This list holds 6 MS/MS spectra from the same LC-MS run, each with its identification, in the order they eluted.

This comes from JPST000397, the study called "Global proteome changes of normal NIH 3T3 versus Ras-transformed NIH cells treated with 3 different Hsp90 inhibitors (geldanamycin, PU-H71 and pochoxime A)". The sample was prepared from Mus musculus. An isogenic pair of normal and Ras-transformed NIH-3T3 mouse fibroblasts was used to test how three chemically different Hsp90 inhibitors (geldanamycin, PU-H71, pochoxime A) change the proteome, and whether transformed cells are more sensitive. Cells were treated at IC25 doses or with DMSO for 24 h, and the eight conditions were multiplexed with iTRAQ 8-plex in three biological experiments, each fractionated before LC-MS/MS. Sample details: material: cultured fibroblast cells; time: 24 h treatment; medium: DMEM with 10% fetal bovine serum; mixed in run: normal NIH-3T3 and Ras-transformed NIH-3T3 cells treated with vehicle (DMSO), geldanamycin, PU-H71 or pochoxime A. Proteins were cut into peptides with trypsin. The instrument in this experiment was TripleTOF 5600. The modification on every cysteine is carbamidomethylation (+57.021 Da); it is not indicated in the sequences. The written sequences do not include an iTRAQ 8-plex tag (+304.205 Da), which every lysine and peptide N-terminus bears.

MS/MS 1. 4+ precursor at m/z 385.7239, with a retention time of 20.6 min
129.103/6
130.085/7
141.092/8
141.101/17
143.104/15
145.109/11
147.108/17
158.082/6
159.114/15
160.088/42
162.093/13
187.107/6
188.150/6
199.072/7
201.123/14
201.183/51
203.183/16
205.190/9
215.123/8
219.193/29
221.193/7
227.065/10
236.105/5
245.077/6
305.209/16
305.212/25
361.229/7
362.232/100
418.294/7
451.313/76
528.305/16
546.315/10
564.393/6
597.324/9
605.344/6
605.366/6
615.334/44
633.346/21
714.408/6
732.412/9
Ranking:
1. GPSSVEDIK (prob. 0.99)
Monoisotopic mass: 1538.8765 Da
Backbone bonds with an ion: 6 of 8
Organism: Mus musculus
What each peak is: {"362.232": "b1", "451.313": "y1", "615.334": "b4-H2O", "633.346": "b4", "528.305": "b3-H2O", "305.209": "cleaved tag", "227.065": "int ED-H2O", "546.315": "b3", "732.412": "b5", "187.107": "int SV", "245.077": "int ED", "564.393": "y2", "714.408": "b5-H2O"}

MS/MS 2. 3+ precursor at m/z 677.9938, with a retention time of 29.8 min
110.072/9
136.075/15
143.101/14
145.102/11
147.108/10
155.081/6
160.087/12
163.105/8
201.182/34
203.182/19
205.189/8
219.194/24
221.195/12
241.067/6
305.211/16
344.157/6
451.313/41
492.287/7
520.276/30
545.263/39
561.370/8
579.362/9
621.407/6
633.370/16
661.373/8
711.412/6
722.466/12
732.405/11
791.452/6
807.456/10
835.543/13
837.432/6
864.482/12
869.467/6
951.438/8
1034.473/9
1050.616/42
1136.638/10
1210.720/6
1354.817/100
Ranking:
1. LGGEAHSMVWDPSGER (prob. 0.90)
Monoisotopic mass: 2030.9787 Da
Backbone bonds with an ion: 4 of 15
Organism: Mus musculus
What each peak is: {"545.263": "y5", "305.211": "cleaved tag", "732.405": "b5", "110.072": "immonium H", "661.373": "b4", "869.467": "b6", "344.157": "y3-NH3"}

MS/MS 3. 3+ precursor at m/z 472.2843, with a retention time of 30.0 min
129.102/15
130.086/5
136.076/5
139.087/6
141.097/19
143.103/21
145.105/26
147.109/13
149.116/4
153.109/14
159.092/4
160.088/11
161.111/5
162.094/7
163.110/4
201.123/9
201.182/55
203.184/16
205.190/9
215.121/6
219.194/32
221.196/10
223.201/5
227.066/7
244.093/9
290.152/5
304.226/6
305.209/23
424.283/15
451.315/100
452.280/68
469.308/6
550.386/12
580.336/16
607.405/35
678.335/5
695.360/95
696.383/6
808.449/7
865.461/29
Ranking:
1. FQDLGVK (prob. 0.99)
Monoisotopic mass: 1413.8441 Da
Backbone bonds with an ion: 6 of 6
Organism: Mus musculus
What each peak is: {"451.315": "y1", "695.360": "b3", "452.280": "b1", "607.405": "y3", "865.461": "b5", "305.209": "cleaved tag", "580.336": "b2", "424.283": "a1", "550.386": "y2", "244.093": "int QD", "808.449": "b4", "678.335": "b3-NH3"}

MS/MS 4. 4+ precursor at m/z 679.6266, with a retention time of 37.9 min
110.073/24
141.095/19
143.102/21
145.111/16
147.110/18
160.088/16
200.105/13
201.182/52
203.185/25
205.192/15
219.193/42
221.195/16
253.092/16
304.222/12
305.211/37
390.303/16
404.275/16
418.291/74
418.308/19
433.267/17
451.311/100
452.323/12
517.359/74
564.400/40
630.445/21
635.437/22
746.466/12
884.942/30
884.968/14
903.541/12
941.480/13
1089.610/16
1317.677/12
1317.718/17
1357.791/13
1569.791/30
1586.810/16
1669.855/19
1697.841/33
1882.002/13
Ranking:
1. IVITGDADIDHDQALAQAIK (prob. 0.99)
Monoisotopic mass: 2714.5064 Da
Backbone bonds with an ion: 13 of 19
Organism: Mus musculus
What each peak is: {"451.311": "y1", "517.359": "b2", "418.291": "b1", "564.400": "y2", "305.211": "cleaved tag", "1697.841": "b13", "1569.791": "b12", "884.942": "b14++", "110.073": "immonium H", "635.437": "y3", "630.445": "b3", "1669.855": "a13", "1317.718": "b10", "253.092": "int DH", "390.303": "a1", "1089.610": "b8", "941.480": "b15++", "1882.002": "b15", "903.541": "b6", "746.466": "y4-NH3"}

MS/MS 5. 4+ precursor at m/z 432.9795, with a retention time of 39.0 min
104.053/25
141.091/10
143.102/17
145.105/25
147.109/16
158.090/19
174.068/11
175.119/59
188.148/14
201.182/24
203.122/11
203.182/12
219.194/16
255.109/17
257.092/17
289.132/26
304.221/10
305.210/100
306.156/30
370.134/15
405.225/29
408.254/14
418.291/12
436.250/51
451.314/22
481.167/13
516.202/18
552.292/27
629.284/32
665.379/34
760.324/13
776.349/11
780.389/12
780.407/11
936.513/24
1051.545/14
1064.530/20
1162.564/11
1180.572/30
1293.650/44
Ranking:
1. MLEDRDLFVMR (prob. 0.99)
Monoisotopic mass: 1727.9006 Da
Backbone bonds with an ion: 10 of 10
Organism: Mus musculus
What each peak is: {"305.210": "cleaved tag", "175.119": "y1", "436.250": "b1", "1293.650": "y10", "665.379": "y5", "306.156": "y2", "1180.572": "y9", "405.225": "y3", "552.292": "y4", "289.132": "y2-NH3", "104.053": "immonium M", "936.513": "y7", "1064.530": "b6", "158.090": "y1-NH3", "516.202": "int EDRD", "1051.545": "y8", "408.254": "a1", "1162.564": "y9-H2O", "780.407": "y6"}

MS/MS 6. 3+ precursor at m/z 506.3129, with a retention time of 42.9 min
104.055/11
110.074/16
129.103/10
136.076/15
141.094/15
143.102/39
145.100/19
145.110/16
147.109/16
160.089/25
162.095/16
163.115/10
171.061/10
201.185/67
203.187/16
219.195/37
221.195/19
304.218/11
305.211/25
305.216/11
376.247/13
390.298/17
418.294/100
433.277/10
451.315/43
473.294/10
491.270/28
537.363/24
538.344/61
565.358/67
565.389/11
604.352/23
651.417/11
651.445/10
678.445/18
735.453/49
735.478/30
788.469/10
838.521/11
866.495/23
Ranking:
1. LFIGMISK (prob. 0.99)
Monoisotopic mass: 1515.9308 Da
Backbone bonds with an ion: 7 of 7
Organism: Mus musculus
What each peak is: {"418.294": "b1", "565.358": "b2", "538.344": "y2", "451.315": "y1", "735.478": "b4", "305.211": "cleaved tag", "537.363": "a2", "866.495": "b5", "678.445": "b3", "390.298": "a1", "104.055": "immonium M", "651.445": "y3"}